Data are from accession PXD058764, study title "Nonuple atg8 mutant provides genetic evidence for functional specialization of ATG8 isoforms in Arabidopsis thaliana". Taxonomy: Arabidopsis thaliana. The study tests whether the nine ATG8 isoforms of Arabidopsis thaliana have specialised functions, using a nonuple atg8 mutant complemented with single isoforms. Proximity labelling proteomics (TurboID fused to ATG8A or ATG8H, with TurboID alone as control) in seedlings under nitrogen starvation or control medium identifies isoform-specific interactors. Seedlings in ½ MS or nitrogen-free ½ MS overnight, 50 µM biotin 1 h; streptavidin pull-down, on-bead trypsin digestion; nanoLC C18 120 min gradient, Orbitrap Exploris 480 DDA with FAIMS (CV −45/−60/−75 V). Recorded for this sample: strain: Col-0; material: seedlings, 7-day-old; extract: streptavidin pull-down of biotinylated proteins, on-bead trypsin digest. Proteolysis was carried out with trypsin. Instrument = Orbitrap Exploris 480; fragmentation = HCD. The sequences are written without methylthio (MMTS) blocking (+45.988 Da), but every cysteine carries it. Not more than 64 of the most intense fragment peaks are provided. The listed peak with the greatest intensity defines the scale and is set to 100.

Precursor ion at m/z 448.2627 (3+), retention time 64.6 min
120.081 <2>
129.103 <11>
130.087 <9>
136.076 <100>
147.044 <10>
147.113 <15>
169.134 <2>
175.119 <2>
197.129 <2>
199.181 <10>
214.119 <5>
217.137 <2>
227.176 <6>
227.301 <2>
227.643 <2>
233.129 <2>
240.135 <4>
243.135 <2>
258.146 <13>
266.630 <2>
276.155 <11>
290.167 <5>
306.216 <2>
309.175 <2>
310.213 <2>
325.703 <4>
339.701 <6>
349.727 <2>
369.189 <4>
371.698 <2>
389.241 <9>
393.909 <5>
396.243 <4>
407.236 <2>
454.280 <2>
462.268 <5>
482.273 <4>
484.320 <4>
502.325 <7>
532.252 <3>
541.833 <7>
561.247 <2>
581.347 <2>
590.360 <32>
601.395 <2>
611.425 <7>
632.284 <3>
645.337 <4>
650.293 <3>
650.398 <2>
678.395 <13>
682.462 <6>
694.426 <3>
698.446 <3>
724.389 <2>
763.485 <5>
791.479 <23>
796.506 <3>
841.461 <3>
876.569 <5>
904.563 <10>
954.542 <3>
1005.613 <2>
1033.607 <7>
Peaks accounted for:
136.076 imm Y
590.360 y10(2+)
147.113 y1
678.395 int(PDRIPV)
258.146 y2-H2O
276.155 y2
129.103 y1-H2O
199.181 int(II-CO)
130.087 y1-NH3
389.241 y3
541.833 y9(2+)
502.325 y4
227.176 int(II)
393.909 y10(3+)
482.273 int(PDRI)
369.189 int(PDR)
484.320 y8(2+)
645.337 b5
841.461 b7
532.252 b4
698.446 y6
954.542 b8
243.135 int(IE)
169.134 int(PV-CO)
601.395 y5
233.129 a2
371.698 b6(2+)
349.727 y6(2+)
197.129 int(PV)
266.630 b4(2+)
310.213 int(IPV)
Ranked matches:
  YPDRIPVIIEK | very high, 99%
PTMs: none; Formula: C63H103N15O17; Error: +0.5 ppm; Explained intensity: 67%; Protein's organism: Arabidopsis thaliana; Observed mass: 1341.766 Da; Order taken from the database: none